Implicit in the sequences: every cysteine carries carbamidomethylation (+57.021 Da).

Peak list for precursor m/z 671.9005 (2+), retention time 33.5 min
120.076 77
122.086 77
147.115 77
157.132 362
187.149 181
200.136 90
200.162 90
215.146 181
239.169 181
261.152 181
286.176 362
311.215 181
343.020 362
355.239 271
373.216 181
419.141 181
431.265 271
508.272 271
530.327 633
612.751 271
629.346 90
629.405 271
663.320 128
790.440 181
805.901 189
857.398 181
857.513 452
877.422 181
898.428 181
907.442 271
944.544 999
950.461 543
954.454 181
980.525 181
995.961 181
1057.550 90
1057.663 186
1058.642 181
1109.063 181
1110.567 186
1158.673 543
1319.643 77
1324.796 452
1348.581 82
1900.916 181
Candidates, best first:
- ALTLSDLVVGLNK	99%
Mods: none
Elemental formula: C60H107N15O19
Calculated mass: 1341.7868 Da
Error: -0.2 ppm
Matched intensity: 38%
Precursor neutral mass: 1341.786 Da
Stretches of unproven order: A1-L2, D6-L7, G10-L11
Fragment assignments: 147.12 [y1] | 261.15 [y2] | 431.27 [y4] | 530.33 [y5] | 629.41 [y6] | 857.51 [y8] | 944.54 [y9] | 1158.67 [y11] | 286.18 [b3] | 157.13 [a2]

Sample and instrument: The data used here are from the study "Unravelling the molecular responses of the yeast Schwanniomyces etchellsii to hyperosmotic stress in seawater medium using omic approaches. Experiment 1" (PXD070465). Sample details: organism: Schwanniomyces etchellsii; strain: CECT 11406; material: yeast cells. Protein digestion was performed with trypsin. Acquired on TripleTOF 6600+.